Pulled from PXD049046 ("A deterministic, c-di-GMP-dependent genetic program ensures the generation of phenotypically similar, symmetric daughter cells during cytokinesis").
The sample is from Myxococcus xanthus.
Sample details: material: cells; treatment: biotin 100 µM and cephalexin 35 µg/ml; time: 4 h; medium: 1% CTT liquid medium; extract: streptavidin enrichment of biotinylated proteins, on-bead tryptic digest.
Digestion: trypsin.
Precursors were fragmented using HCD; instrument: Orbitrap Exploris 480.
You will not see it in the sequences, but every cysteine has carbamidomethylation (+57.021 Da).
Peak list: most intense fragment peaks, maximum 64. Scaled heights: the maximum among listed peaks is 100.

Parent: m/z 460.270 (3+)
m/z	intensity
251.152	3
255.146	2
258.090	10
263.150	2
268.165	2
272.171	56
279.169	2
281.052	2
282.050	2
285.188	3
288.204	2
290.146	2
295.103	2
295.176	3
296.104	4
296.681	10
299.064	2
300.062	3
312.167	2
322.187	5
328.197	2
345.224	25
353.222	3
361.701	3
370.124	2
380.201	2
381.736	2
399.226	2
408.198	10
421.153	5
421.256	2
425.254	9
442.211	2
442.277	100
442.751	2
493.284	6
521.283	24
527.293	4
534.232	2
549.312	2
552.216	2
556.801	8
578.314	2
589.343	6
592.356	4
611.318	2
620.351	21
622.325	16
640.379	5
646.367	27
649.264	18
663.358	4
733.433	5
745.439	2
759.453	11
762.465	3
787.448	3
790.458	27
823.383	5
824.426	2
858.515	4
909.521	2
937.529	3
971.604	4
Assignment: AQAHLVLGFPGIR (0.99)
Mods: none
Elemental formula: C64H103N19O15
Calculated mass: 1377.7881 Da
Cleavages seen: 8 of 12
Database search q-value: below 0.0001
Protein: Insulinase family protein (HNV28_14100, A0A7Y4IHK9)
Neutral mass: 1377.788 Da
Fragment matches:
int. HL: 251.15
int. PGI: 268.17
y2: 288.20
y5^2+: 295.18
int. AHL: 322.19
y3-17: 328.20
y3: 345.22
b4: 408.20
int. AHLV: 421.26
y4-17: 425.25
y4: 442.28
b5: 521.28
y5: 589.34
a6: 592.36
b6: 620.35
y6: 646.37
b7: 733.43
y7: 759.45
a8: 762.47
b8: 790.46
y8: 858.52
b9: 937.53
y9: 971.60